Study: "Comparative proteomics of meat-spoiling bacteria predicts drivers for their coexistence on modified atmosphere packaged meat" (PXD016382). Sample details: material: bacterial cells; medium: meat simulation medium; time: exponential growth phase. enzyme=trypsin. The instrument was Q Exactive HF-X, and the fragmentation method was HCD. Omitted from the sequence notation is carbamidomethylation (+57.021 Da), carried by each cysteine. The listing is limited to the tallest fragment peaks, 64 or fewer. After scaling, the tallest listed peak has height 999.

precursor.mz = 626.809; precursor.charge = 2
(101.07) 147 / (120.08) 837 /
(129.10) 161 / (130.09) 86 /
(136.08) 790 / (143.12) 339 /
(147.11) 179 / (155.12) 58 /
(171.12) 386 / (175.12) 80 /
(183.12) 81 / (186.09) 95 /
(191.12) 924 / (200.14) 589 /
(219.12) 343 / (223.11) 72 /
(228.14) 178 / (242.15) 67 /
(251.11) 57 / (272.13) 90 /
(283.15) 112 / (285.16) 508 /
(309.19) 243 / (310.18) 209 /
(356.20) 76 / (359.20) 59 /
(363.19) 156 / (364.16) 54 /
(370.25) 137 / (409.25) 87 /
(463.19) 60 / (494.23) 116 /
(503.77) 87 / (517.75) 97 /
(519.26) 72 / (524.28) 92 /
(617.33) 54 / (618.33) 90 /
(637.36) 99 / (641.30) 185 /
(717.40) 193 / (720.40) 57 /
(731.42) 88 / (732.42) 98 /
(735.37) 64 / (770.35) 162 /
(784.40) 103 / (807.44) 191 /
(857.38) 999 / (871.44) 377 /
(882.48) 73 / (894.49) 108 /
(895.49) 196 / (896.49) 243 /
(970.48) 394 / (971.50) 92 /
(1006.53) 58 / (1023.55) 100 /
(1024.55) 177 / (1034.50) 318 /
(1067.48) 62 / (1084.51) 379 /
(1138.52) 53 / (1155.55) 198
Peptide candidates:
1. AFYSM[Oxidation]LDVYK - 99%
Modified residues: oxidation on M5
Chemical formula: C59H85N11O17S
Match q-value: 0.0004
Observed mass: 1251.603 Da
Assignments: 147.11 [y1]; 310.18 [y2]; 409.25 [y3]; 524.28 [y4]; 637.36 [y5]; 784.40 [y6]; 871.44 [y7]; 1034.50 [y8]; 517.75 [y8(2+)]; 219.12 [b2]; 129.10 [y1-18]; 130.09 [y1-17]; 720.40 [y6-64]; 807.44 [y7-64]; 191.12 [a2]; 463.19 [internal-SM[Oxidation]LD]; 120.08 [Imm-F]; 136.08 [Imm-Y]